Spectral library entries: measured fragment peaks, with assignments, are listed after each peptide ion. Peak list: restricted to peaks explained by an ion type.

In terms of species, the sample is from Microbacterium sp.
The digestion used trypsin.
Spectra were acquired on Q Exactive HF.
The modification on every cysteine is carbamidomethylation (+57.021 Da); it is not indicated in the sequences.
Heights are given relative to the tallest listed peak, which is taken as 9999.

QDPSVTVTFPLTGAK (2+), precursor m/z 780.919
```
    157.10 <776> PS-CO internal
    167.08 <2054> PS-H2O internal
    185.09 <3466> PS internal
    201.12 <749> y2-NH3
    216.10 <839> a2
    226.08 <3684> b2-H2O
    227.07 <807> b2-NH3
    244.09 <2817> b2
    266.15 <2707> PSV-H2O internal
    275.17 <822> y3
    284.16 <1937> PSV internal
    376.22 <1908> y4
    385.21 <1045> PSVT internal
    410.16 <657> b4-H2O
    428.17 <690> b4
    586.36 <7773> y6
    733.43 <2049> y7
    771.90 <739> prec-H2O++
    834.47 <7216> y8
    933.55 <3081> y9
    1034.59 <9999> y10
    1133.67 <1723> y11
    1220.68 <1905> y12
    1317.73 <3994> y13
```
Match probability: 0.99

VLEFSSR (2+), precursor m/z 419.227
```
    72.08 <8207> V immonium
    86.10 <9540> L/I immonium
    120.08 <898> F immonium
    175.12 <1514> y1
    185.16 <9999> a2
    213.16 <1494> b2
    496.25 <3672> y4
    625.29 <9379> y5
    738.37 <995> y6
```
Match probability: 0.99